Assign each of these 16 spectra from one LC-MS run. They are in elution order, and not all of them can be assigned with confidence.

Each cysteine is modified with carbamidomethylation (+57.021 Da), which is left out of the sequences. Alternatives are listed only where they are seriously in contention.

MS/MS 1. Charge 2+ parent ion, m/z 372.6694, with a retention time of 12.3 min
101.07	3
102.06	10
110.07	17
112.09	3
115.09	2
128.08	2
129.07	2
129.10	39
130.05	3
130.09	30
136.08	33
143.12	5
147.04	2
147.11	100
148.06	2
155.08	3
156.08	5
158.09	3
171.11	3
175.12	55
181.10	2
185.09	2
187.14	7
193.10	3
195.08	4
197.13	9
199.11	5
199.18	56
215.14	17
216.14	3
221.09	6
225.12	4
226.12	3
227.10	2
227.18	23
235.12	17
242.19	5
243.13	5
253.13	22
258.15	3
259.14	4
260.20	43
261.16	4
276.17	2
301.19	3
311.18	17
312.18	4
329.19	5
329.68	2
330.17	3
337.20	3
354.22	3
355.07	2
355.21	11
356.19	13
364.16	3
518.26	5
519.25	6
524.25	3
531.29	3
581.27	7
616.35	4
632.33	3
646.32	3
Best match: YGAAEPH (likely, 75%); alternatively other (unlikely, 25%)
Matched peaks: 136.08 = Imm-Y, 253.13 = y2, 235.12 = y2-H2O, 110.07 = Imm-H, 102.06 = Imm-E, 581.27 = y6, 221.09 = b2, 156.08 = y1, 524.25 = y5, 193.10 = a2, 364.16 = y3-H2O, 227.10 = y4^2

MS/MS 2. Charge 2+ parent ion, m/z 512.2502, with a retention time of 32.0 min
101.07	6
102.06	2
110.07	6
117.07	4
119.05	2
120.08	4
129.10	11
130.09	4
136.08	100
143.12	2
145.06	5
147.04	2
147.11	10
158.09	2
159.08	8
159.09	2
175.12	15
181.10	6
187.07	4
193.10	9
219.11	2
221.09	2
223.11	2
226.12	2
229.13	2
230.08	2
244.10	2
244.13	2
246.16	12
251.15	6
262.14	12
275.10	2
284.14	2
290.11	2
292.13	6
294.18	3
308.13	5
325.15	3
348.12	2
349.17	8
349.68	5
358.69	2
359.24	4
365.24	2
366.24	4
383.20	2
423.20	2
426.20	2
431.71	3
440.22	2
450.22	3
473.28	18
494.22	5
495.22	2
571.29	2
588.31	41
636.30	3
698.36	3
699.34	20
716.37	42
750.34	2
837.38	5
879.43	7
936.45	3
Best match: SGYQDNIAR (probable, 90%)
Matched peaks: 136.08 = Imm-Y, 716.37 = y6, 588.31 = y5, 699.34 = y6-NH3, 473.28 = y4, 175.12 = y1, 246.16 = y2, 193.10 = int(GY-CO), 879.43 = y7, 101.07 = Imm-Q, 292.13 = int(YQ), 349.68 = y6-H2O^2, 145.06 = b2, 308.13 = b3, 359.24 = y3, 117.07 = a2, 431.71 = y7-NH3^2, 698.36 = y6-H2O, 936.45 = y8, 221.09 = int(GY), 440.22 = y7^2, 229.13 = y2-NH3, 290.11 = b3-H2O, 358.69 = y6^2, 158.09 = y1-NH3, 244.10 = int(QD), 571.29 = y5-NH3, 230.08 = int(DN)

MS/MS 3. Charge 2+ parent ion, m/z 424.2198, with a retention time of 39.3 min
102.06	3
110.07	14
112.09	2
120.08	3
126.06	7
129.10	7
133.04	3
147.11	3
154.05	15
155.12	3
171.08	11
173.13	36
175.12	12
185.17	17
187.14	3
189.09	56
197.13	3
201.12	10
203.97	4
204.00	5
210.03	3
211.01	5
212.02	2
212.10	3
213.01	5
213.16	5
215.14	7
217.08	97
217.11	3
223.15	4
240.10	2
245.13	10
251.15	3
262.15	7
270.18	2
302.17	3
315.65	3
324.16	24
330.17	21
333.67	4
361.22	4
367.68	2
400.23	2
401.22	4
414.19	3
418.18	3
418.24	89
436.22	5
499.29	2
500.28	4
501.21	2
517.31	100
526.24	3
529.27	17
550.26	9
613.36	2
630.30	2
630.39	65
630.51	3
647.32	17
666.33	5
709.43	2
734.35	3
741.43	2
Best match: LSPNAW(diox)K (possible, 40%); alternatively other (possible, 60%)
Matched peaks: 173.13 = a2, 324.16 = y5^2, 647.32 = y5, 201.12 = b2, 550.26 = y4, 129.10 = y1-H2O, 436.22 = y3, 734.35 = y6, 315.65 = y5-NH3^2, 147.11 = y1, 270.18 = a3, 367.68 = y6^2

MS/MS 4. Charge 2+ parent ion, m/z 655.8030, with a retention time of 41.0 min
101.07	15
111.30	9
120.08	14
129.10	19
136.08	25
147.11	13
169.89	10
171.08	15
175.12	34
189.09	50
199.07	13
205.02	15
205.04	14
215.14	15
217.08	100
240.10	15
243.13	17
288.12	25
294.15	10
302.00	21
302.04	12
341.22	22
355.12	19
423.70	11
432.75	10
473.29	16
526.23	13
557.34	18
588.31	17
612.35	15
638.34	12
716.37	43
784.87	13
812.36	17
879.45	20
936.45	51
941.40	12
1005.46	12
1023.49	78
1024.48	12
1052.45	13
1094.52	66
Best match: SEASGYQDNIAR (confident, 99%)
Matched peaks: 217.08 = b2, 1023.49 = y9, 1094.52 = y10, 936.45 = y8, 189.09 = a2, 716.37 = y6, 175.12 = y1, 136.08 = Imm-Y, 288.12 = b3, 879.45 = y7, 588.31 = y5, 473.29 = y4, 101.07 = Imm-Q, 199.07 = b2-H2O

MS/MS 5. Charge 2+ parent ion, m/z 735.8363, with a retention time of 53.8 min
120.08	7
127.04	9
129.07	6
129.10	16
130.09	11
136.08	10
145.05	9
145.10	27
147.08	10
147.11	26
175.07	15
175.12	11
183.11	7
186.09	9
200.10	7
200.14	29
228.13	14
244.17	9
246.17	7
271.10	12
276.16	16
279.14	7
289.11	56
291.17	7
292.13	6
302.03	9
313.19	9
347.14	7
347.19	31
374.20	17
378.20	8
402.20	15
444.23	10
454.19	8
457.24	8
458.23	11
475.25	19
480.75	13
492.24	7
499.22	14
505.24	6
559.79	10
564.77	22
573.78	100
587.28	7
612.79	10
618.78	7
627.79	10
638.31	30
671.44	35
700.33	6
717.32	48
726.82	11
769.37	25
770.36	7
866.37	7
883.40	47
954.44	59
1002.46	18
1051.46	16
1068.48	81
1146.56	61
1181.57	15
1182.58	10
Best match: SSNLNANMYQAEK selected as M+1 (probable, 90%)
Matched peaks: 1068.48 = y9, 954.44 = y8, 289.11 = b3, 883.40 = y7, 347.19 = y3, 638.31 = y5, 200.14 = int(NL-CO), 147.11 = y1, 769.37 = y6, 475.25 = y4, 374.20 = a4, 129.10 = y1-H2O, 1051.46 = y9-NH3, 276.16 = y2, 402.20 = b4, 1181.57 = y10, 175.07 = b2, 228.13 = int(NL), 499.22 = b5-NH3, 271.10 = b3-H2O, 726.82 = precursor-NH3^2, 130.09 = y1-NH3, 458.23 = y4-NH3, 147.08 = a2, 136.08 = Imm-Y, 186.09 = int(NA), 457.24 = y4-H2O, 866.37 = y7-NH3, 200.10 = int(QA), 587.28 = b6

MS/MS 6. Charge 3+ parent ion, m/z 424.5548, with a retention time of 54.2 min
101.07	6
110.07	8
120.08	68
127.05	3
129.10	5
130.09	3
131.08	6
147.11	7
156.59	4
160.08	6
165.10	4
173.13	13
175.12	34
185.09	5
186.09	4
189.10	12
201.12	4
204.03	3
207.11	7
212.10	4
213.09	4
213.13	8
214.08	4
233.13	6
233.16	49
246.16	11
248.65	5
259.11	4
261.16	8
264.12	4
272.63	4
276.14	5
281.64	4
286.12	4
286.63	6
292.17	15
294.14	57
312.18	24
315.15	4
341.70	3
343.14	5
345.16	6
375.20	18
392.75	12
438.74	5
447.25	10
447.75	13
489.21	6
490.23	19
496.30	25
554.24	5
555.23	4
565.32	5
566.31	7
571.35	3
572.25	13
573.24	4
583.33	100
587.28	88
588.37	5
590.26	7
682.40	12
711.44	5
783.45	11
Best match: GS(-h2o)SFQTVSALHR (possible, 55%); alternatively GSS(-h2o)FQTVSALHR (unlikely, 30%); alternatively other (unlikely, 15%)
These differ only in where the modification sits.
Matched peaks (top candidate): 583.33 = y5, 120.08 = Imm-F, 175.12 = y1, 496.30 = y4, 312.18 = y2, 292.17 = y5^2, 173.13 = int(TV-CO), 447.75 = y8-NH3^2, 572.25 = b6-H2O, 682.40 = y6, 783.45 = y7, 447.25 = y8-H2O^2, 110.07 = Imm-H, 213.13 = y3^2, 590.26 = b6, 566.31 = y5-NH3, 101.07 = Imm-Q, 489.21 = b5, 276.14 = int(FQ), 343.14 = b4-H2O, 248.65 = y4^2, 565.32 = y5-H2O, 201.12 = int(TV), 156.59 = y2^2, 214.08 = b3, 186.09 = a3, 341.70 = y6^2, 127.05 = b2

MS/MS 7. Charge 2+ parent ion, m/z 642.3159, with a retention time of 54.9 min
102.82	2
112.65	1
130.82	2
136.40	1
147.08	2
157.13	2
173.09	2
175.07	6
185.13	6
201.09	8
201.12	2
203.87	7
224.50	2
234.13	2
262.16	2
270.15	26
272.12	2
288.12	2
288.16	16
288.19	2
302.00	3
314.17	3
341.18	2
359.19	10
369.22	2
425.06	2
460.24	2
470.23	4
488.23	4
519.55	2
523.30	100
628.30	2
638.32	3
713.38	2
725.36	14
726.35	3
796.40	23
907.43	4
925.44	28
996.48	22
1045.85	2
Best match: SSLAEASDPGPPR (confident, 99%)
Matched peaks: 523.30 = y5, 925.44 = y9, 270.15 = b3-H2O, 796.40 = y8, 996.48 = y10, 288.16 = b3, 725.36 = y7, 359.19 = b4, 201.09 = int(AE), 185.13 = int(LA), 175.07 = b2, 488.23 = b5, 470.23 = b5-H2O, 907.43 = y9-H2O, 314.17 = int(LAE), 638.32 = y6, 157.13 = int(LA-CO), 288.12 = int(EAS), 460.24 = a5, 201.12 = int(SL), 173.09 = int(AE-CO), 272.12 = int(AEA), 369.22 = y3, 341.18 = b4-H2O, 147.08 = a2

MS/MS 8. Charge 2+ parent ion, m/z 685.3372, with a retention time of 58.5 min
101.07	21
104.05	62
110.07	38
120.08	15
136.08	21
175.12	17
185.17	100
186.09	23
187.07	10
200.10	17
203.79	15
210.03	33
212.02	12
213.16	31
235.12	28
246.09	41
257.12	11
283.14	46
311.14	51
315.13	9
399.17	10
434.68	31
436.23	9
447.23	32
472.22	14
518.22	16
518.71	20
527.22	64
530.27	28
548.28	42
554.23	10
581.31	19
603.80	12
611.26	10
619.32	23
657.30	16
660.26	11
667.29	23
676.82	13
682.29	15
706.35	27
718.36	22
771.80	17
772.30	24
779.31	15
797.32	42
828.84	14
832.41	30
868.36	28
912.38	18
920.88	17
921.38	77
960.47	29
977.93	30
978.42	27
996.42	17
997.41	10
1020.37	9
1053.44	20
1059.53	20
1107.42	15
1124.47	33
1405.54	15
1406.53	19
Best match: YFVQNHFTSAR (confident, 99%)
Matched peaks: 311.14 = b2, 283.14 = a2, 110.07 = Imm-H, 832.41 = y7, 960.47 = y8, 530.27 = y9^2, 718.36 = y6, 101.07 = Imm-Q, 136.08 = Imm-Y, 1059.53 = y9, 581.31 = y5, 175.12 = y1, 120.08 = Imm-F, 472.22 = y8-NH3^2, 676.82 = precursor-NH3^2, 603.80 = y10^2

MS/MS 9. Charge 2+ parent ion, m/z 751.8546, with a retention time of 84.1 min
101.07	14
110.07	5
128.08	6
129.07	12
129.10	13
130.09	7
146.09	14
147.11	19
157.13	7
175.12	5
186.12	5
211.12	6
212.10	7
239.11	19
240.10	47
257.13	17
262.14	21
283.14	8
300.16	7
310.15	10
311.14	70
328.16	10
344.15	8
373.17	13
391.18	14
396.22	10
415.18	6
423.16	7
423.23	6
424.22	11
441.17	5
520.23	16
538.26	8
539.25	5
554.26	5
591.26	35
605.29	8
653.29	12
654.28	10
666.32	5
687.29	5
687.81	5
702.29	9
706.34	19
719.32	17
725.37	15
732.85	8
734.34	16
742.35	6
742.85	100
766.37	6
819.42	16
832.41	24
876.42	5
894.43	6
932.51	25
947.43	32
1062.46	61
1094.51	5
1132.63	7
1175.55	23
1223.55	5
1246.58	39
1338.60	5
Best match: QQALDDLQAEEDK (confident, 99%)
Matched peaks: 742.85 = precursor-H2O^2, 311.14 = b3-NH3, 1062.46 = y9, 240.10 = b2-NH3, 1246.58 = y11, 591.26 = y5, 947.43 = y8, 832.41 = y7, 1175.55 = y10, 262.14 = y2, 147.11 = y1, 239.11 = b2-H2O, 719.32 = y6, 257.13 = b2, 520.23 = y4, 391.18 = y3, 101.07 = a1, 373.17 = y3-H2O, 129.10 = y1-H2O, 653.29 = b6-H2O, 424.22 = b4-NH3, 328.16 = b3, 654.28 = b6-NH3, 310.15 = b3-H2O, 702.29 = y6-NH3, 538.26 = b5-H2O, 344.15 = int(LDD), 130.09 = y1-NH3, 300.16 = int(ALD), 423.23 = b4-H2O, 415.18 = int(ALDD), 894.43 = b8-H2O, 539.25 = b5-NH3, 1223.55 = b11-H2O, 1094.51 = b10-H2O

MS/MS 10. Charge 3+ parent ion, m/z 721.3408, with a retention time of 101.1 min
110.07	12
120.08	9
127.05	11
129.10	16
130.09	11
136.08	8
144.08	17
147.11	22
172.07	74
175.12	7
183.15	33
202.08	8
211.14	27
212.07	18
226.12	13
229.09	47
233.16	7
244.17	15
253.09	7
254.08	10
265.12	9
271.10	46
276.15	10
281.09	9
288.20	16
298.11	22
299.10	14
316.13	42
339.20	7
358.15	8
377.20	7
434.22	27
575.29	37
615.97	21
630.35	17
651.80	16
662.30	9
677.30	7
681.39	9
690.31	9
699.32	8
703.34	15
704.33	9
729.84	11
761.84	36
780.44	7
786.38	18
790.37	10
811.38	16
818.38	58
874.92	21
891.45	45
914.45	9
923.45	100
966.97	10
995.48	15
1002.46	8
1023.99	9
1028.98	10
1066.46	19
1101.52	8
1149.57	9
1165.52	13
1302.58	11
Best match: NGGSPIIGYHVEM(ox)CPVGTEK selected as M+1 (confident, 99%)
Matched peaks: 923.45 = y16^2, 172.07 = b2, 818.38 = y14^2, 229.09 = b3, 891.45 = y16-CH4SO^2, 316.13 = b4, 761.84 = y13^2, 183.15 = int(PI-CO), 434.22 = y4, 211.14 = int(PI), 147.11 = y1, 298.11 = b4-H2O, 874.92 = y15^2, 1066.46 = y9, 212.07 = b3-NH3, 786.38 = y14-CH4SO^2, 630.35 = y6, 144.08 = a2, 129.10 = y1-H2O, 651.80 = y11^2, 995.48 = y18^2, 299.10 = b4-NH3, 1165.52 = y10, 110.07 = Imm-H, 1302.58 = y11, 729.84 = y13-CH4SO^2, 130.09 = y1-NH3, 790.37 = y7, 966.97 = y17^2, 276.15 = y2, 1023.99 = y19^2, 914.45 = y16-H2O^2, 136.08 = Imm-Y, 202.08 = int(GGS), 1002.46 = y9-CH4SO, 358.15 = int(GYH), 1101.52 = y10-CH4SO, 377.20 = y3

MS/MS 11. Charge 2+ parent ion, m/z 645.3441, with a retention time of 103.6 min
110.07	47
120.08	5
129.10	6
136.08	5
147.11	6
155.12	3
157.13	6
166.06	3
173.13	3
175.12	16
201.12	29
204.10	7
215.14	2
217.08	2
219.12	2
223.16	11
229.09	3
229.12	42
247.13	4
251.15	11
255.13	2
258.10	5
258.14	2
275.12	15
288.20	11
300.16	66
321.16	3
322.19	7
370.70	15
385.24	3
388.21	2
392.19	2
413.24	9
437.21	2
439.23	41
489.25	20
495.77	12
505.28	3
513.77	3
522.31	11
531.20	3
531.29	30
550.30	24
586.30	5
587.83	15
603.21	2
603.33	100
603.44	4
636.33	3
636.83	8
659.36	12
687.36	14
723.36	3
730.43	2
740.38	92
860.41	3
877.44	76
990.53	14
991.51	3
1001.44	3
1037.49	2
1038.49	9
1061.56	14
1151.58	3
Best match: DIAIHHPW(diox)IR (probable, 90%)
Matched peaks: 603.33 = y4, 740.38 = y5, 877.44 = y6, 300.16 = b3, 110.07 = Imm-H, 229.12 = b2, 439.23 = y6^2, 531.29 = y8^2, 201.12 = a2, 550.30 = b5, 489.25 = y3-NH3, 175.12 = y1, 275.12 = int(HH), 370.70 = y5^2, 587.83 = y9^2, 687.36 = b6, 1061.56 = y8, 990.53 = y7, 659.36 = a6, 495.77 = y7^2, 223.16 = int(IH-CO), 522.31 = a5, 288.20 = y2, 251.15 = int(IH), 413.24 = b4, 636.83 = precursor-NH3^2, 322.19 = int(AIH), 586.30 = y4-NH3, 247.13 = int(HH-CO), 636.33 = precursor-H2O^2, 385.24 = a4, 723.36 = y5-NH3, 388.21 = int(IHH)

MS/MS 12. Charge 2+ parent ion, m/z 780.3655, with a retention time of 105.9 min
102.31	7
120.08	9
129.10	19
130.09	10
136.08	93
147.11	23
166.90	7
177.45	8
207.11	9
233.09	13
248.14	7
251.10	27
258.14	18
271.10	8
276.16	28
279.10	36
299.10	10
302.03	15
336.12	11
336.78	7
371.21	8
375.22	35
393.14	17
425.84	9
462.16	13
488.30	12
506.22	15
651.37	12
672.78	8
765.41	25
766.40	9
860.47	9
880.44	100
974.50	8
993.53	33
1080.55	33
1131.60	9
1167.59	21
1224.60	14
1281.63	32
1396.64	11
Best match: YDGGSSIN(deam)NYIVEK (possible, 55%); alternatively YDGGSSINN(deam)YIVEK (possible, 45%)
These differ only in where the modification sits.
Matched peaks (top candidate): 880.44 = y7, 136.08 = Imm-Y, 279.10 = b2, 375.22 = y3, 993.53 = y8, 1080.55 = y9, 1281.63 = y12, 276.16 = y2, 251.10 = a2, 765.41 = y6, 147.11 = y1, 1167.59 = y10, 129.10 = y1-H2O, 258.14 = y2-H2O, 393.14 = b4, 506.22 = int(IN(deam)NY), 462.16 = b5-H2O, 488.30 = y4, 651.37 = y5, 336.12 = b3, 130.09 = y1-NH3

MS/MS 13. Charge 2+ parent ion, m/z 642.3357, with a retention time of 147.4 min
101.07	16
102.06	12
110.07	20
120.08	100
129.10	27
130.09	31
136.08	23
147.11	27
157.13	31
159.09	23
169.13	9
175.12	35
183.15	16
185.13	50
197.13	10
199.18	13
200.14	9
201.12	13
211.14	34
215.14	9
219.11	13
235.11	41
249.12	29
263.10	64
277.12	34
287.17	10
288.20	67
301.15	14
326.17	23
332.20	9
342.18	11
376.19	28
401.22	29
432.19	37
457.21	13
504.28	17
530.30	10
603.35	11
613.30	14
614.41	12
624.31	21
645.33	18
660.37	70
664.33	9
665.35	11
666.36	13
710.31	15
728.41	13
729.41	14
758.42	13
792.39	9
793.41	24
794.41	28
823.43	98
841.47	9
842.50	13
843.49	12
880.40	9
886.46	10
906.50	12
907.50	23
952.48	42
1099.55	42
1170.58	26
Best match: IAFQ(deam)YGVTDLR (confident, 99%)
Matched peaks: 120.08 = Imm-F, 823.43 = y7, 660.37 = y6, 288.20 = y2, 185.13 = b2, 952.48 = y8, 1099.55 = y9, 175.12 = y1, 277.12 = int(FQ(deam)), 157.13 = a2, 249.12 = int(FQ(deam)-CO), 1170.58 = y10, 136.08 = Imm-Y, 504.28 = y4, 219.11 = int(AF), 201.12 = int(VT), 603.35 = y5, 332.20 = b3

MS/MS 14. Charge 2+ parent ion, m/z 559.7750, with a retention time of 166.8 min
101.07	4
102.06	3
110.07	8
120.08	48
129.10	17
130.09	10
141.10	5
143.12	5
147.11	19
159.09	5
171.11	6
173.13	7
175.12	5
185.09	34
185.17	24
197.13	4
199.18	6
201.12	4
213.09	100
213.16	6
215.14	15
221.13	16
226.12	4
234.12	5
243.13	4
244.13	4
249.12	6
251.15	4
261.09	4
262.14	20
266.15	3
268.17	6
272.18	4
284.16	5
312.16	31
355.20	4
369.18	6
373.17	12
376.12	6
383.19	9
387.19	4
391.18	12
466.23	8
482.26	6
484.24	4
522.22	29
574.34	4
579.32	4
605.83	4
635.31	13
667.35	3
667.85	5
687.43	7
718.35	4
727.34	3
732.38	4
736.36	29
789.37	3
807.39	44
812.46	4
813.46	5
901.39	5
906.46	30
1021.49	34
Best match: PDVATIMEDK (confident, 99%)
Matched peaks: 213.09 = b2, 807.39 = y7, 185.09 = a2, 1021.49 = y9, 312.16 = b3, 906.46 = y8, 736.36 = y6, 522.22 = y4, 262.14 = y2, 147.11 = y1, 129.10 = y1-H2O, 215.14 = int(TI), 635.31 = y5, 373.17 = y3-H2O, 391.18 = y3, 130.09 = y1-NH3, 383.19 = b4, 466.23 = b5-H2O, 171.11 = int(VA), 376.12 = int(MED), 143.12 = int(VA-CO), 284.16 = a3, 579.32 = b6-H2O, 387.19 = int(DVAT), 261.09 = int(ME), 244.13 = y2-H2O, 718.35 = y6-H2O, 197.13 = int(TI-H2O), 484.24 = b5, 102.06 = Imm-E, 789.37 = y7-H2O

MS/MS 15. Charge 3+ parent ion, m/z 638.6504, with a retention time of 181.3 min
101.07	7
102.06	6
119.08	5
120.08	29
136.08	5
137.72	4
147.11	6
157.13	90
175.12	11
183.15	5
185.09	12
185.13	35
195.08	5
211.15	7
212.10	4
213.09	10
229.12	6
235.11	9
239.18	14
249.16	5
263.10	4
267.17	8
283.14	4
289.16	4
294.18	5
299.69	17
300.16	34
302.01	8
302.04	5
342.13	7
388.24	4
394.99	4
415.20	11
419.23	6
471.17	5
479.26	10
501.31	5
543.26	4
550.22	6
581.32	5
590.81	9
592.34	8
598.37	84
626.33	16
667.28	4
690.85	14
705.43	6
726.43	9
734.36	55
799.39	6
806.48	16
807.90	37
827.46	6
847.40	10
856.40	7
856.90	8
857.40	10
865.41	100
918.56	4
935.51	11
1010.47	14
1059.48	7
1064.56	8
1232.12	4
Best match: not identified

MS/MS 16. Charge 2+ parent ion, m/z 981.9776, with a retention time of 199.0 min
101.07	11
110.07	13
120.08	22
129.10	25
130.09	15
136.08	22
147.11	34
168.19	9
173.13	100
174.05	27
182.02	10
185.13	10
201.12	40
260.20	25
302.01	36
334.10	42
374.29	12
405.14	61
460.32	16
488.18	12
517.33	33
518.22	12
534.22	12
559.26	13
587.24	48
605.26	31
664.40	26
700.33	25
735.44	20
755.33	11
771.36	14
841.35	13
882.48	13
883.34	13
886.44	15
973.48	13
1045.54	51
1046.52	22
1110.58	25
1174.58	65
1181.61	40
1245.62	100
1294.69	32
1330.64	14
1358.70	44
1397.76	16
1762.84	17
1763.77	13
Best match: TVDW(diox)ALAEYM(ox)AFGSLLK (probable, 90%)
Matched peaks: 1245.62 = y11, 173.13 = a2, 1174.58 = y10, 405.14 = int(DW(diox)A), 1045.54 = y9, 587.24 = b5-H2O, 1358.70 = y12, 334.10 = int(DW(diox)), 201.12 = b2, 1181.61 = y11-CH4SO, 147.11 = y1, 517.33 = y5, 605.26 = b5, 664.40 = y6, 129.10 = y1-H2O, 700.33 = b6-H2O, 1110.58 = y10-CH4SO, 260.20 = y2, 120.08 = Imm-F, 136.08 = Imm-Y, 735.44 = y7, 1762.84 = y15, 460.32 = y4, 130.09 = y1-NH3, 771.36 = b7-H2O, 973.48 = precursor-NH3^2, 882.48 = y8, 534.22 = b4, 518.22 = int(DW(diox)AL), 185.13 = int(AL)

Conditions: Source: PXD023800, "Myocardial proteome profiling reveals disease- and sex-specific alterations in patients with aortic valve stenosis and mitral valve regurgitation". Sample origin: Homo sapiens. Sample conditions: run type: pooled QC; method: Q Exactive HF-X, label-free data-dependent acquisition, unfractionated. Peptides were generated by digestion with trypsin. The experiment used HCD for fragmentation.